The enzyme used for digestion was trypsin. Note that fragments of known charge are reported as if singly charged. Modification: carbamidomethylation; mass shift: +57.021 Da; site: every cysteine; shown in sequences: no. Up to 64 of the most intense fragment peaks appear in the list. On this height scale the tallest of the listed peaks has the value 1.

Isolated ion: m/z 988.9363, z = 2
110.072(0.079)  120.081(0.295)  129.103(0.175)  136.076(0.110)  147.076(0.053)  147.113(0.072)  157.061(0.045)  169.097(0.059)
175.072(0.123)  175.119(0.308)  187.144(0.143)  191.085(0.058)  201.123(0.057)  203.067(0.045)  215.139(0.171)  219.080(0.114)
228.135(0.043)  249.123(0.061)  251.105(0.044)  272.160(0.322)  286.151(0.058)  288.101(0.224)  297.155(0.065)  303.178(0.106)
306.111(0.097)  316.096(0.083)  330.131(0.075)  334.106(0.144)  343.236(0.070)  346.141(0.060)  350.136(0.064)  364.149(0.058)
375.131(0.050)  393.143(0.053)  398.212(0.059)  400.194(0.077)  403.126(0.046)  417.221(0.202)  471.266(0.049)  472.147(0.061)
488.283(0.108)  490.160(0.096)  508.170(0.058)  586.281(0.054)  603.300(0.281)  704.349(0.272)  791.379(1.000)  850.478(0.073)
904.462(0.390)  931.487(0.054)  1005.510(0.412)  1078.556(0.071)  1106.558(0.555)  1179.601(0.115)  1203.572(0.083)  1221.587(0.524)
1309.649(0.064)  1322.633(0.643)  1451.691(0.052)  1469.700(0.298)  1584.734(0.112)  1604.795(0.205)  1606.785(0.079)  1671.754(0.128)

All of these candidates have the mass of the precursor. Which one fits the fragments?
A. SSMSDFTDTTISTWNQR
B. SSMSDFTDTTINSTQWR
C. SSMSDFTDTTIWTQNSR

A, that is, SSMSDFTDTTISTWNQR.

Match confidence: 0.99
Fragment annotation:
175.12 y1 +R
303.18 y2 +Q
417.22 y3 +N
603.30 y4 +W
704.35 y5 +T
791.38 y6 +S
904.46 y7 +I
1005.51 y8 +T
1106.56 y9 +T
1221.59 y10 +D
1322.63 y11 +T
1469.70 y12 +F
1584.73 y13 +D
1671.75 y14 +S
175.07 b2 +SS
306.11 b3 +M
393.14 b4 +S
508.17 b5 +D
286.15 y2-NH3
400.19 y3-NH3
1203.57 y10-H2O
1451.69 y12-H2O
157.06 b2-H2O
288.10 b3-H2O
375.13 b4-H2O
490.16 b5-H2O
147.08 a2
187.14 internal TI-CO
191.09 internal SM-CO
201.12 internal IS
203.07 internal SD
215.14 internal TI
219.08 internal SM
249.12 internal FT
316.10 internal MSD-H2O
334.11 internal MSD
346.14 internal DFT-H2O
350.14 internal SDF
364.15 internal DFT
120.08 imm(F)